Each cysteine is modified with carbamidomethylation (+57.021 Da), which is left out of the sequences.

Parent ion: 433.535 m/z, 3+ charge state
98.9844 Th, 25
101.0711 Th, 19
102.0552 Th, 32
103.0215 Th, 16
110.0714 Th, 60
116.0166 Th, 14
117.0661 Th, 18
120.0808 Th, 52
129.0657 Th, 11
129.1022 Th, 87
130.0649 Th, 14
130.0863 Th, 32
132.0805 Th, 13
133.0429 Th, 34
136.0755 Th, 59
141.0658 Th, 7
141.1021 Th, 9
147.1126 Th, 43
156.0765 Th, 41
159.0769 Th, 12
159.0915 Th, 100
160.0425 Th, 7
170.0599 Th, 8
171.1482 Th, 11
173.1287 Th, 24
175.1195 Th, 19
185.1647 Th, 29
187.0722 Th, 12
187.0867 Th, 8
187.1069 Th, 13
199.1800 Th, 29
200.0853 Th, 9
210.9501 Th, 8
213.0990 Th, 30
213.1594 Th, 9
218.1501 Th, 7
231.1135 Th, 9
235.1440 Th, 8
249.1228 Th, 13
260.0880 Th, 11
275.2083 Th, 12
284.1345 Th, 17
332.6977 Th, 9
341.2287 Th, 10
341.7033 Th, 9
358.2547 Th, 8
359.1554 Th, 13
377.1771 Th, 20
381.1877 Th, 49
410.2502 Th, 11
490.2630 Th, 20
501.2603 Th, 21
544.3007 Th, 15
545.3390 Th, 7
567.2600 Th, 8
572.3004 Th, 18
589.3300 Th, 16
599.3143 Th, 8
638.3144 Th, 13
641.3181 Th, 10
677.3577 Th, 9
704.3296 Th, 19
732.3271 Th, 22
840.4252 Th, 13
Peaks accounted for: y1 (156.0765) | y2 (213.0990) | y3 (284.1345) | y4 (381.1877) | b3 (341.2287) | b4 (501.2603) | b5 (572.3004) | b6 (732.3271) | a5 (544.3007) | a6 (704.3296) | imm. H (110.0714) | imm. C(cam) (133.0429) | imm. W (159.0915)
Top hit: RALCACWPAGH
Certainty: 99%
PTMs: only the fixed ones
Formula: C55H83N19O14S2
Intensity explained: 33%
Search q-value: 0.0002
From protein: NELL2-interacting cell ontogeny regulator 1 (NICOL1, Q5BLP8)
Protein's organism: Homo sapiens
Neutral mass: 1297.583 Da
Stretches of unproven order: R1-L3

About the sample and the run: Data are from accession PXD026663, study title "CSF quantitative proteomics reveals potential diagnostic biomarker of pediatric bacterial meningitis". Sample organism: Homo sapiens. Conditions of this sample: material: cerebrospinal fluid. The protease used was trypsin. The spectra were recorded on Q Exactive. Fragment peaks have been charge-reduced to 1+ wherever their charge could be determined.